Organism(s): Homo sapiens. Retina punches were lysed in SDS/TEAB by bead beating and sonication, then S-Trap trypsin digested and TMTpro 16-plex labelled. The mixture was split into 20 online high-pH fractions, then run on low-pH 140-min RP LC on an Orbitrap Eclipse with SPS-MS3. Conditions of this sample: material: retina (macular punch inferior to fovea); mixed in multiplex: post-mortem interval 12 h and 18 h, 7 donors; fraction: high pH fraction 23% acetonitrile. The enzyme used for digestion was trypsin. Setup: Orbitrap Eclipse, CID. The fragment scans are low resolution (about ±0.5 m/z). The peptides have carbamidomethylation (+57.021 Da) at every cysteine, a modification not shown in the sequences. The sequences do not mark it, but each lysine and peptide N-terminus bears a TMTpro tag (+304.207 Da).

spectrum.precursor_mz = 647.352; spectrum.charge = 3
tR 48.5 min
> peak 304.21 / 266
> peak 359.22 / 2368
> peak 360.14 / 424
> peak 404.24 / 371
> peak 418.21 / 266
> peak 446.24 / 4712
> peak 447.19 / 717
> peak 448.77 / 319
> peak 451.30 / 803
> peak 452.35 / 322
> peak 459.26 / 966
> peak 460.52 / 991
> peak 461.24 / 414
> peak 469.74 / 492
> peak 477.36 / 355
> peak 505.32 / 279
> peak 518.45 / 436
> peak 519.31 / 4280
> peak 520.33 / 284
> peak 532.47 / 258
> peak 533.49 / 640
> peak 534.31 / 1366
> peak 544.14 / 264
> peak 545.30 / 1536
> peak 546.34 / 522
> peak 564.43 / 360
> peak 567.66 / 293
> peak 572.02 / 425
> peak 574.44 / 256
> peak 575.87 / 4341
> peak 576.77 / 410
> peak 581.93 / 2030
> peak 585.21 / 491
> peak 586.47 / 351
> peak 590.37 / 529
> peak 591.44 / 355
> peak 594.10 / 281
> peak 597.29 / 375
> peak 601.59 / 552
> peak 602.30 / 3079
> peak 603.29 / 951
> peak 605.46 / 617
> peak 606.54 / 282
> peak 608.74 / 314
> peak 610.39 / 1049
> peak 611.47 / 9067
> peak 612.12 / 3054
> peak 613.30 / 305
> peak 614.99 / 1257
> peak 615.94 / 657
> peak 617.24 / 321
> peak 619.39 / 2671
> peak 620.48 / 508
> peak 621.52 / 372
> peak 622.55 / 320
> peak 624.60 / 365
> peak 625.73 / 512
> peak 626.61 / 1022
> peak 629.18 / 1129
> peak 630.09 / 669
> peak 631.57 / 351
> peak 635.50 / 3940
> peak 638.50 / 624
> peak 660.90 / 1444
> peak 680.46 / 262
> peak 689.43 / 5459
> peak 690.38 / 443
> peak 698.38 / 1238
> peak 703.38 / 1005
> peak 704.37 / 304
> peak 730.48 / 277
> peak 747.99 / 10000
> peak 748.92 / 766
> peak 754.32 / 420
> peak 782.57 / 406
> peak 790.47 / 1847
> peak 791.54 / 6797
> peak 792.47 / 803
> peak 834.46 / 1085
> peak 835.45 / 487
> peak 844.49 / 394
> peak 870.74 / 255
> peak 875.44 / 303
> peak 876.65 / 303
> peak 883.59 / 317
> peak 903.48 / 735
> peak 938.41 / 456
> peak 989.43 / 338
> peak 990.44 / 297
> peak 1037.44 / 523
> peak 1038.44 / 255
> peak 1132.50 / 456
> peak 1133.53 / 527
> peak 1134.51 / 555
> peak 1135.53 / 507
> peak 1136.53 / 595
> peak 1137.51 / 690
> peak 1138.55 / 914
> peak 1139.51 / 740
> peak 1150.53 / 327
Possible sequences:
- AQSPSYVISTGVSPSR - 90%
Chemical formula: C78[13C]7H139N21[15N]2O28
Share of listed intensity explained: 51%
Cleavages seen: 9 of 15
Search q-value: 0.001
From protein: Plakophilin-4 (PKP4, Q99569)
Location: 219-234
Order not shown by the fragments: A1-P4, S5-Y6, P14-R16
Fragment matches: {"y3 +PSR": 359.22, "y4 +S": 446.24, "y5 +V": 545.30, "y6 +G": 602.30, "y7 +T": 703.38, "y8 +S": 790.47, "y9 +I": 903.48, "y12++ +SYV": 626.61, "b6": 938.41, "b7++ +V": 519.31, "b8++ +I": 575.87, "b9++ +S": 619.39, "b11++ +TG": 698.38, "b12++ +V": 747.99, "b13++ +S": 791.54, "b9-H2O++": 610.39, "b10-H2O++": 660.90, "b11-H2O++": 689.43, "y3 isotope": 360.14, "y4 isotope": 447.19, "y5 isotope": 546.34, "y6 isotope": 603.29, "y7 isotope": 704.37}